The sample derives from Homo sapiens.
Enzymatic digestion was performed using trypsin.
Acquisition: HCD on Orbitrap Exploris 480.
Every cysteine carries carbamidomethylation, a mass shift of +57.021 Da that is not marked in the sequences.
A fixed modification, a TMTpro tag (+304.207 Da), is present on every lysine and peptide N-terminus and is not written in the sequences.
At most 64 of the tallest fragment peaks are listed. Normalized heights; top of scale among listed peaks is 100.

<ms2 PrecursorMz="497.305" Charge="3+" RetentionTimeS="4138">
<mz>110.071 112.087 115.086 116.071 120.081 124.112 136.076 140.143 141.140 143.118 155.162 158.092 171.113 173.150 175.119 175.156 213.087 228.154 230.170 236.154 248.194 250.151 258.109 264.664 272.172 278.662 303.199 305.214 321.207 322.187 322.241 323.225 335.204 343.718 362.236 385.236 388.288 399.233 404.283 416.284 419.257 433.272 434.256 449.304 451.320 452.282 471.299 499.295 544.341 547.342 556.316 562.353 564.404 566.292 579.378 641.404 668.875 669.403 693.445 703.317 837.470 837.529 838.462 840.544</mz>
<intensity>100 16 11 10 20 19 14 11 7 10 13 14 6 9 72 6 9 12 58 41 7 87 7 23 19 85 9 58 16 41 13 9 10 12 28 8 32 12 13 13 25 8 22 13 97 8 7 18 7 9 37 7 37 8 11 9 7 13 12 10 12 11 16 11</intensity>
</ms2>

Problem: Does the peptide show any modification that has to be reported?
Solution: No, nothing to report.

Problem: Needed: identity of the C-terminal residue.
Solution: Lysine, K.

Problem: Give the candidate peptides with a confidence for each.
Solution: {"GHGLQELK": "high"}

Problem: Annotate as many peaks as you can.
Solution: y1 +K (451.320) | y2 +L (564.404) | y3 +E (693.445) | b1 +G (362.236) | b2 +H (499.295) | b2^2 (250.151) | b3 +G (556.316) | b3^2 (278.662) | b4 +L (669.403) | b4^2 (335.204) | b5^2 +Q (399.233) | a2 (471.299) | a4 (641.404) | Imm-H (110.071) | cleaved tag (305.214)